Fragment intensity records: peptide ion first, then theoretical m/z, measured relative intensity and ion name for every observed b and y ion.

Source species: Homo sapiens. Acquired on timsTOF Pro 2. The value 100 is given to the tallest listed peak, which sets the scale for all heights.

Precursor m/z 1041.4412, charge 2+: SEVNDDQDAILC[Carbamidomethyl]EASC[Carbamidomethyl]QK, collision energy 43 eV
pic 435.202 intensité 100 "y3"
pic 522.234 intensité 82 "y4"
pic 593.271 intensité 47 "y5"
pic 660.247 intensité 67 "b6"
pic 722.314 intensité 84 "y6"
pic 882.344 intensité 99 "y7"
pic 903.333 intensité 92 "b8"
pic 974.370 intensité 83 "b9"
pic 995.428 intensité 86 "y8"
pic 1087.454 intensité 47 "b10"
pic 1108.513 intensité 42 "y9"
pic 1200.538 intensité 53 "b11"
pic 1294.577 intensité 32 "y11"
pic 1537.662 intensité 83 "y13"
pic 1560.648 intensité 46 "b14"

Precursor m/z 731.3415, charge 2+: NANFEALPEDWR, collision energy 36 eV
pic 300.130 intensité 24 "b3"
pic 361.198 intensité 51 "y2"
pic 447.199 intensité 51 "b4"
pic 476.225 intensité 17 "y3"
pic 576.241 intensité 39 "b5"
pic 605.268 intensité 33 "y4"
pic 647.278 intensité 14 "b6"
pic 702.321 intensité 100 "y5"
pic 760.362 intensité 20 "b7"
pic 815.405 intensité 45 "y6"
pic 857.415 intensité 20 "b8"
pic 886.442 intensité 44 "y7"
pic 986.458 intensité 17 "b9"
pic 1015.484 intensité 34 "y8"
pic 1162.553 intensité 12 "y9"
pic 1276.596 intensité 14 "y10"

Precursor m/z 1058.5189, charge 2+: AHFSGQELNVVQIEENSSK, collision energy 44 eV
pic 356.172 intensité 35 "b3"
pic 564.262 intensité 30 "y5"
pic 628.284 intensité 40 "b6"
pic 693.305 intensité 100 "y6"
pic 757.326 intensité 41 "b7"
pic 806.389 intensité 35 "y7"
pic 1083.522 intensité 47 "b10"
pic 1182.590 intensité 24 "b11"
pic 1681.818 intensité 19 "b15"

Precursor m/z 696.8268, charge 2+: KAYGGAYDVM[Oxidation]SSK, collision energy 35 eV
pic 420.224 intensité 89 "b4"
pic 468.212 intensité 50 "y4"
pic 567.281 intensité 33 "y5"
pic 682.308 intensité 100 "y6"
pic 711.346 intensité 51 "b7"
pic 925.441 intensité 72 "b9"
pic 973.430 intensité 42 "y9"
pic 1030.451 intensité 60 "y10"
pic 1193.514 intensité 45 "y11"
pic 1246.541 intensité 39 "b12"
pic 1264.551 intensité 33 "y12"

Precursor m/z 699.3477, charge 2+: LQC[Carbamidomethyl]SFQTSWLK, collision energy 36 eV
pic 242.150 intensité 100 "b2"
pic 402.181 intensité 64 "b3"
pic 446.276 intensité 67 "y3"
pic 489.213 intensité 52 "b4"
pic 533.308 intensité 86 "y4"
pic 634.356 intensité 68 "y5"
pic 636.281 intensité 54 "b5"
pic 762.414 intensité 59 "y6"
pic 764.340 intensité 64 "b6"
pic 865.387 intensité 22 "b7"
pic 909.483 intensité 71 "y7"
pic 952.419 intensité 73 "b8"
pic 996.515 intensité 39 "y8"
pic 1138.499 intensité 51 "b9"
pic 1156.546 intensité 40 "y9"
pic 1251.583 intensité 64 "b10"

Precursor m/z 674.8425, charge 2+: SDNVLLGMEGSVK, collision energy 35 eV
pic 317.109 intensité 81 "b3"
pic 416.178 intensité 70 "b4"
pic 519.277 intensité 29 "y5"
pic 529.262 intensité 60 "b5"
pic 699.367 intensité 62 "b7"
pic 707.339 intensité 100 "y7"
pic 820.423 intensité 62 "y8"
pic 933.507 intensité 47 "y9"

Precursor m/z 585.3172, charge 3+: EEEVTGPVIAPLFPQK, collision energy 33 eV
pic 372.224 intensité 65 "y3"
pic 519.293 intensité 81 "y4"
pic 632.377 intensité 44 "y5"
pic 645.273 intensité 74 "b6"
pic 729.429 intensité 100 "y6"
pic 800.466 intensité 35 "y7"

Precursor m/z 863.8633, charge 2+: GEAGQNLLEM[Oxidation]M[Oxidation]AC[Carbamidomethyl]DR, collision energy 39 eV
pic 258.108 intensité 89 "b3"
pic 443.188 intensité 67 "b5"
pic 450.177 intensité 94 "y3"
pic 521.214 intensité 42 "y4"
pic 557.231 intensité 56 "b6"
pic 668.249 intensité 58 "y5"
pic 670.315 intensité 100 "b7"
pic 783.400 intensité 87 "b8"
pic 815.284 intensité 62 "y6"
pic 912.442 intensité 28 "b9"
pic 944.327 intensité 84 "y7"
pic 1057.411 intensité 77 "y8"
pic 1170.495 intensité 65 "y9"
pic 1206.513 intensité 36 "b11"
pic 1284.538 intensité 45 "y10"